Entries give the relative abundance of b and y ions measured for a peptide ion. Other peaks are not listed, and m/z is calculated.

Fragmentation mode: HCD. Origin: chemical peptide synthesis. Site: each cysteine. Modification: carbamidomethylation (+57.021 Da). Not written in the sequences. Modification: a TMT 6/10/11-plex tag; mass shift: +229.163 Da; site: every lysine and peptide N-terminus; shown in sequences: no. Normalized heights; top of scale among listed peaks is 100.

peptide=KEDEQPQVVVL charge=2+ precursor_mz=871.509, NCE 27
231.1703 2 y2
544.8030 4 b5(2+)
593.3294 2 b6(2+)
654.4185 4 y6
657.3587 25 b7(2+)
706.8929 66 b8(2+)
756.4271 100 b9(2+)
805.9614 64 b10(2+)
831.4976 3 b3
1088.5988 6 b5
1412.7786 1 b8

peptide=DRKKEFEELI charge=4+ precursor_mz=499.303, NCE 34
132.1019 30 y1
245.1860 7 y2
251.1528 1 b2(2+)
345.1971 5 b1
405.9429 2 b4(3+)
448.9571 10 b5(3+)
497.9799 3 b6(3+)
540.9941 20 b7(3+)
550.6712 4 y9(3+)
584.0082 100 b8(3+)
621.7029 21 b9(3+)
810.9875 1 b7(2+)
875.5088 5 b8(2+)

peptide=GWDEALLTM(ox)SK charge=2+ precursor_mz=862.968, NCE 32
287.1917 18 b1
376.2757 32 y1
463.3078 32 y2
473.2710 18 b2
588.2979 100 b3
610.3431 9 y3
711.3909 18 y4
717.3405 41 b4
788.3776 45 b5
824.4749 14 y5
901.4617 64 b6
937.5590 9 y6
1008.5961 9 y7
1014.5458 41 b7
1115.5934 18 b8
1137.6387 14 y8

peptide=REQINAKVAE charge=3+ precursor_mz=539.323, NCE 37
148.0604 44 y1
193.6393 16 b1(2+)
219.0975 53 y2
258.1606 33 b2(2+)
322.1899 62 b3(2+)
378.7319 16 b4(2+)
386.2713 13 b1
435.7534 80 b5(2+)
471.2719 33 b6(2+)
515.3139 44 b2
643.3725 44 b3
649.9009 98 b7(2+)
675.4238 71 y4
699.4351 27 b8(2+)
734.9537 18 b9(2+)
746.4610 98 y5
756.4565 24 b4
860.5039 100 y6
870.4995 33 b5
941.5366 47 b6
973.5880 22 y7
1230.6891 13 y9

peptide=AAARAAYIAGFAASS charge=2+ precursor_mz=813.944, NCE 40
106.0499 5 y1
193.0819 21 y2
264.1190 2 y3
301.2073 14 b1
372.2444 8 b2
443.2816 5 b3
452.7637 19 b7(2+)
509.3058 20 b8(2+)
544.8243 23 b9(2+)
573.3351 100 b10(2+)
599.3827 4 b4
646.8693 75 b11(2+)
682.3878 41 b12(2+)
717.9064 9 b13(2+)
741.4569 4 b6
904.5202 11 b7
1017.6043 6 b8
1088.6414 4 b9
1145.6628 28 b10
1292.7313 4 b11

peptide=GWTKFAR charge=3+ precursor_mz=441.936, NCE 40
175.1190 100 y1
246.1561 9 y2
287.1917 21 b1
375.7448 3 y4(2+)
393.2245 10 y3
426.2687 7 y5(2+)
466.2919 64 b4(2+)
473.2710 19 b2
519.3083 7 y6(2+)
539.8261 15 b5(2+)
574.3187 18 b3
750.4824 2 y4
851.5300 3 y5

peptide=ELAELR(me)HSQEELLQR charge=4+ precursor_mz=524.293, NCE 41
175.1190 86 y1
303.1775 55 y2
359.2128 62 b1
364.8836 10 b7(3+)
393.8943 15 b8(3+)
416.2616 100 y3
436.5805 9 b9(3+)
472.2969 58 b2
478.2923 85 b6(2+)
479.5947 7 b10(3+)
529.3456 97 y4
543.3340 44 b3
546.8218 44 b7(2+)
590.3378 49 b8(2+)
654.3671 38 b9(2+)
658.3882 49 y5
672.3766 63 b4
718.8884 33 b10(2+)
783.4097 21 b11(2+)
785.4606 16 b5
787.4308 33 y6
915.4894 6 y7

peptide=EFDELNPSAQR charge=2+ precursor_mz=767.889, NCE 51
175.1190 43 y1
303.1775 5 y2
359.2128 45 b1
374.2146 4 y3
461.2467 1 y4
506.2812 16 b2
558.2994 9 y5
621.3082 100 b3
672.3423 2 y6
750.3508 42 b4
785.4265 2 y7
863.4348 6 b5
914.4690 2 y8
977.4777 3 b6

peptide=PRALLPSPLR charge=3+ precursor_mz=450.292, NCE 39
175.1190 80 y1
242.1657 26 b2(2+)
277.6842 17 b3(2+)
285.1739 14 y5(2+)
288.2030 4 y2
334.2263 23 b4(2+)
385.2558 27 y3
390.7683 40 b5(2+)
439.2947 15 b6(2+)
472.2878 23 y4
482.8107 73 b7(2+)
531.3371 4 b8(2+)
554.3612 4 b3
569.3406 100 y5
587.8791 13 b9(2+)
667.4453 12 b4
682.4246 11 y6
780.5293 12 b5
795.5087 5 y7
866.5458 7 y8
964.6141 7 b7

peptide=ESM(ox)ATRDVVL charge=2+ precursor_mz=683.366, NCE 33
132.1019 3 y1
231.1703 17 y2
359.2128 17 b1
446.2448 18 b2
461.2367 16 b6(2+)
518.7502 69 b7(2+)
568.2844 42 b8(2+)
601.3668 12 y5
617.8186 100 b9(2+)
664.3173 10 b4
702.4145 7 y6
765.3651 8 b5
773.4516 14 y7
920.4870 5 y8
1007.5190 6 y9

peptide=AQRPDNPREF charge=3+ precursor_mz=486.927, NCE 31
166.0863 8 y1
293.1871 25 b3(2+)
301.2073 8 b1
399.2270 100 b5(2+)
429.2659 17 b2
456.2485 33 b6(2+)
548.2827 33 y4
662.3256 58 y5
874.4053 33 y7